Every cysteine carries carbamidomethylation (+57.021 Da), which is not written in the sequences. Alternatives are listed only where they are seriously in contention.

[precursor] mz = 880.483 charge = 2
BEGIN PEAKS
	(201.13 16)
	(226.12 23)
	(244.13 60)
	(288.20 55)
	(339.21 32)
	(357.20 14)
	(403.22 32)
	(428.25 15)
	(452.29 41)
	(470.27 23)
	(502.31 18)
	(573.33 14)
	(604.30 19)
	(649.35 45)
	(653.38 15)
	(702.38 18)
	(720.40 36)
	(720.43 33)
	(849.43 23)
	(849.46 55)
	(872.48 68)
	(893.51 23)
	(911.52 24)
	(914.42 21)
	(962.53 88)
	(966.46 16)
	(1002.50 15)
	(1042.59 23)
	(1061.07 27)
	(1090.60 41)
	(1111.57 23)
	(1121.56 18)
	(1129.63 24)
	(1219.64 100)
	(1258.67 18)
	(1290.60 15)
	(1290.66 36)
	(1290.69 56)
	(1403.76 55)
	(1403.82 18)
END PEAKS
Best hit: AATILAEQLEAFVDLR (high)
Elemental formula: C79H130N20O25
Monoisotopic mass: 1758.9516 Da
Share of listed intensity explained: 60%
From protein: DNA-directed RNA polymerase subunit alpha (rpoA, P0A7Z6)
Species: Escherichia coli
Precursor neutral mass: 1758.951 Da
Peak annotations: y2 +LR at 288.20 | y3 +D at 403.22 | y5 +FV at 649.35 | y6 +A at 720.40 | y7 +E at 849.46 | y8 +L at 962.53 | y9 +Q at 1090.60 | y10 +E at 1219.64 | y11 +A at 1290.66 | y12 +L at 1403.76 | y12^2+ at 702.38 | b3 +AAT at 244.13 | b9 at 911.52 | b12 +EAF at 1258.67 | b3-H2O at 226.12 | b4-H2O at 339.21 | b5-H2O at 452.29 | b9-H2O at 893.51

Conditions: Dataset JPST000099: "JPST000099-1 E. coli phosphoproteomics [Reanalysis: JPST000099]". The sample analysed here came from Escherichia coli. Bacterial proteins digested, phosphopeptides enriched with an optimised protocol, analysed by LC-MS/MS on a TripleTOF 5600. Experimental condition: extract: phosphopeptide enrichment. The protease used was trypsin. Data acquired on TripleTOF 5600.